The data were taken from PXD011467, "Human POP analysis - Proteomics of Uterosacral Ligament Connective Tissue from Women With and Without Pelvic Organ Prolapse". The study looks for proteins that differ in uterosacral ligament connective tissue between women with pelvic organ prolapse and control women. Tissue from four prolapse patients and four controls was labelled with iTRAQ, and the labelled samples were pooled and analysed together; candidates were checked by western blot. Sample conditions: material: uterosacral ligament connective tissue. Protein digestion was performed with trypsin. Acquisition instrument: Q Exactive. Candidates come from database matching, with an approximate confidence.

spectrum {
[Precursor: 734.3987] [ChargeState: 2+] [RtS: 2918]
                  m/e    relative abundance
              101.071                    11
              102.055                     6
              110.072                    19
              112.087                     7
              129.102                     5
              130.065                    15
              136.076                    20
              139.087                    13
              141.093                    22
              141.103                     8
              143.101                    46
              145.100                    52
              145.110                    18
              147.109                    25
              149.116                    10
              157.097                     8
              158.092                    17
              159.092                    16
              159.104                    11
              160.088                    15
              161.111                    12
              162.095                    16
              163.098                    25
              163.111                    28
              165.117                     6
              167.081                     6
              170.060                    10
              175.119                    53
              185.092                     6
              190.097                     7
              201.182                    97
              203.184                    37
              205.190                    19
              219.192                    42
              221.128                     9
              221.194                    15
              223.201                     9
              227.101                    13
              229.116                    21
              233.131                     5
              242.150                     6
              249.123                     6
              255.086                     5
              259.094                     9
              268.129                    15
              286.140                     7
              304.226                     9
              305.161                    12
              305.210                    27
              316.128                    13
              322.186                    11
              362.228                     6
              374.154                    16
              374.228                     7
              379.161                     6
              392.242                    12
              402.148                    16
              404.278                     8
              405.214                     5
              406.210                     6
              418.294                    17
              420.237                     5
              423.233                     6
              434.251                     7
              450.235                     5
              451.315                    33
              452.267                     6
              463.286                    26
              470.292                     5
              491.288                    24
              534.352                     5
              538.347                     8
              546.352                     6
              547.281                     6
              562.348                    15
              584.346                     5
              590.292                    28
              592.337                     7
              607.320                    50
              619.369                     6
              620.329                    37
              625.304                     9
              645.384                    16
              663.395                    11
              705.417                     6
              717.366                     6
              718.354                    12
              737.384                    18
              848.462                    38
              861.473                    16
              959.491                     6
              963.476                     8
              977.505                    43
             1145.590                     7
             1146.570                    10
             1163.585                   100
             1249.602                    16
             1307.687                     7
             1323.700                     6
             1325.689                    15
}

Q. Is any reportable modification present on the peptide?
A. Yes, this peptide carries an iTRAQ 8-plex tag on the N-terminus.

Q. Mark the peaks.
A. Imm-Q (101.071), Imm-E (102.055), Imm-R-17 (112.087), y1-17 (158.092), Imm-W (159.092), y1 (175.119), int(PST-18) (268.129), int(PST) (286.140), y2-17 (305.161), whole tag (305.210), y2 (322.186), y3-17 (406.210), y3 (423.233), b1 (491.288), y5-17 (590.292), a2 (592.337), y5 (607.320), b2 (620.329), a3 (705.417), y6-18 (717.366), y6-17 (718.354), y7 (848.462), b4 (861.473), y8-18 (959.491), y8 (977.505)

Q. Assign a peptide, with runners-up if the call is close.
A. (+304.21)-WEIQPSTFR (0.99)

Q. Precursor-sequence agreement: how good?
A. Theoretical m/z = 734.3985, thus error = +0.3 ppm.

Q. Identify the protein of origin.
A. Decorin (DCN, P07585), residues 337 to 345.